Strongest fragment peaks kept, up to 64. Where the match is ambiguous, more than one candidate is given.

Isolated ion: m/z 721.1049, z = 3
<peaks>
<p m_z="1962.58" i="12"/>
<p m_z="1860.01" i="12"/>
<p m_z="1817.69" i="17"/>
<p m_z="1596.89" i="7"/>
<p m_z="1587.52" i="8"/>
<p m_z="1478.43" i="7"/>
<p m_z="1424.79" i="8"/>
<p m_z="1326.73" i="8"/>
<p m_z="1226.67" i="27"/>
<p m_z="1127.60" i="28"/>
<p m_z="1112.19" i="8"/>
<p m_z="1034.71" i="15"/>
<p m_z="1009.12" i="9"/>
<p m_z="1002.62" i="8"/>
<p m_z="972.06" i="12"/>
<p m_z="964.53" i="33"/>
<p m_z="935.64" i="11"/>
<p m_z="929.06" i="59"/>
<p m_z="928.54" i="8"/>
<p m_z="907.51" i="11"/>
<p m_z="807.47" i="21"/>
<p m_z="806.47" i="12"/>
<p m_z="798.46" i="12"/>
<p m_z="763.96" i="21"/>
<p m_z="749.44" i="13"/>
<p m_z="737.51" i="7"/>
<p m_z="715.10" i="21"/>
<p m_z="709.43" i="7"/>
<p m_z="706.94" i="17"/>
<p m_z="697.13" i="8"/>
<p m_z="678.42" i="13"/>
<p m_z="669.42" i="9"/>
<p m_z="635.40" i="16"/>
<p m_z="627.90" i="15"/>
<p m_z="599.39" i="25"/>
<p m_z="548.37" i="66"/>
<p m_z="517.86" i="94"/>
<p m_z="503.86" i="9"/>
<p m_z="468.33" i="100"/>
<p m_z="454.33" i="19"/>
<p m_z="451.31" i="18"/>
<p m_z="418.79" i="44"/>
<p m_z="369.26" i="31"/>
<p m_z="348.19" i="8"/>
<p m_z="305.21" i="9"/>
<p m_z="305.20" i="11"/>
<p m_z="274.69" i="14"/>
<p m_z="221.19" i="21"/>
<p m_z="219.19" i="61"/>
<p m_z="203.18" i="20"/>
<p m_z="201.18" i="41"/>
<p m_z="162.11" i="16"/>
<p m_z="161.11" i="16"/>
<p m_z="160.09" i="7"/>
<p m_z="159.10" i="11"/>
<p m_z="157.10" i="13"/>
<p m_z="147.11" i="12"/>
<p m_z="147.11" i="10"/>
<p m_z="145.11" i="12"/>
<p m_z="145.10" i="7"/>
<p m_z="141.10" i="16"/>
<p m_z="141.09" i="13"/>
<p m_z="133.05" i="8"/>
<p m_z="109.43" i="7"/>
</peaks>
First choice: [iTRAQ8plex]-K[iTRAQ8plex]VVVYGTGNSPK[iTRAQ8plex], very strong
Modified residues: an iTRAQ 8-plex tag on the N-terminus, an iTRAQ 8-plex tag on K1 and an iTRAQ 8-plex tag on K12 | Matched intensity: 57% | Bond coverage: 11 of 11 | Neutral mass: 2160.293 Da
Fragment matches:
b3++: 468.33
b4++: 517.86
y2: 548.37
b2++: 418.79
y7: 964.53
b1++: 369.26
y8: 1127.60
y9: 1226.67
b5++: 599.39
b10++: 807.47
p-H2O+++: 715.10
b9++: 763.96
y1: 451.31
b8++: 706.94
y3: 635.40
b6++: 627.90
b4: 1034.71
y2++: 274.69
y4: 749.44
b7++: 678.42
y5: 806.47
b10-H2O++: 798.46
b3: 935.64
y6: 907.51
b7-H2O++: 669.42
intact tag: 305.21
y11: 1424.79
b1: 737.51

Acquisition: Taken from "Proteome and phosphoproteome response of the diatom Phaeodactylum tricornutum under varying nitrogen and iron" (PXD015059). Organism: Phaeodactylum tricornutum. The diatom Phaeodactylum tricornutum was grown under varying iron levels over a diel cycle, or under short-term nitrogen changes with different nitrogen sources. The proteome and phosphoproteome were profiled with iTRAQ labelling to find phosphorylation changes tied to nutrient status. Conditions of this sample: material: cells; fraction: fraction 3. Run on LTQ Orbitrap Velos.